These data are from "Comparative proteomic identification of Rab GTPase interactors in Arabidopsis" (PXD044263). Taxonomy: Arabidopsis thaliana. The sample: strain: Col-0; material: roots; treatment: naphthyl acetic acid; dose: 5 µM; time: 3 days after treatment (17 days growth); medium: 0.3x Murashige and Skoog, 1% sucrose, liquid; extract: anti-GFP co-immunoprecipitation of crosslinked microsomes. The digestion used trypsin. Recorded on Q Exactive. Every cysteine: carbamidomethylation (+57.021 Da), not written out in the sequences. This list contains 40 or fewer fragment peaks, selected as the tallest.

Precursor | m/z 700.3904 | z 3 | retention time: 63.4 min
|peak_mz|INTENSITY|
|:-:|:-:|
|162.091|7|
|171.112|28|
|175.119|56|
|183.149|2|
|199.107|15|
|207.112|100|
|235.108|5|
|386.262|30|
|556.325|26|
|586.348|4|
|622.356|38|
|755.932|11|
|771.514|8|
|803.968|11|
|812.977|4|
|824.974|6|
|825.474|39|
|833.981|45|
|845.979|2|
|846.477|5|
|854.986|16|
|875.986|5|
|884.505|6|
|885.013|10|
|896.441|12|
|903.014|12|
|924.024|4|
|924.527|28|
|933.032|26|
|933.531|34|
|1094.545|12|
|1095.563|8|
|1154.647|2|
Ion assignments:
int. PT-CO: 171.112
y1+: 175.119
int. PT: 199.107
a2+: 207.112
b2+: 235.108
y6++: 386.262
y10++: 586.348
y16+++: 622.356
y6+: 771.514
y14-H2O++: 824.974
y14-NH3++: 825.474
y14++: 833.981
y15++: 884.505
y15++ isotope: 885.013
y16-H2O++: 924.024
y16-NH3++: 924.527
y16++: 933.032
y16++ isotope: 933.531
y10-NH3+: 1154.647
Rank 1: SFPTPLERPSTDLTLLRR (high, 90%)
Monoisotopic mass: 2098.1535 Da; Mass error: -2.0 ppm; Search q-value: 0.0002; Measured neutral mass: 2098.149 Da; Order taken from the database: S1-F2, P5-R8, P9-D12, L13-R17